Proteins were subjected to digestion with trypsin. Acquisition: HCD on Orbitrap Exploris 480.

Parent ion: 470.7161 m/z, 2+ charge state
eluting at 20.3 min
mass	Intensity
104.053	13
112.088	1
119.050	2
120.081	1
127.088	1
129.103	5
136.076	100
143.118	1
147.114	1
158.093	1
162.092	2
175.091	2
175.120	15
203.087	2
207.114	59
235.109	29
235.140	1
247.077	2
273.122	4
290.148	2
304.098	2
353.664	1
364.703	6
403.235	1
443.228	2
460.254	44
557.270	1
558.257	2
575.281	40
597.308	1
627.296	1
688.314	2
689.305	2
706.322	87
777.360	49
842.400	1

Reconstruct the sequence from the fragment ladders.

In neutral form, the 2+ precursor at m/z 470.7161 has a mass of 939.418 Da.

y series, C-terminal end first, starting from the mass of water plus a proton (19.018):
y1 175.120: +156.102 = R
y2 290.148: +115.028 = D
y3 403.235: +113.087 = L/I
y4 460.254: +57.019 = G
y5 575.281: +115.027 = D
y6 706.322: +131.041 = M
y7 777.360: +71.038 = A
The whole peptide (MH+) lies 163.06 above the last y ion, matching Y

Assigned peptide YAMDGLDR, theoretical mass 939.412 Da. Telling L from I takes more than these masses.

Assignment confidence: 99%
Fragment annotation: 104.053 = imm M, 112.088 = imm R-NH3, 136.076 = imm Y, 158.093 = y1-NH3, 175.091 = internal AM-CO, 175.120 = y1, 203.087 = internal AM, 207.114 = a2, 235.109 = b2, 247.077 = internal MD, 273.122 = y2-NH3, 290.148 = y2, 304.098 = internal MDG, 353.664 = y6(2+), 403.235 = y3, 443.228 = y4-NH3, 460.254 = y4, 557.270 = y5-H2O, 558.257 = y5-NH3, 575.281 = y5, 688.314 = y6-H2O, 706.322 = y6, 777.360 = y7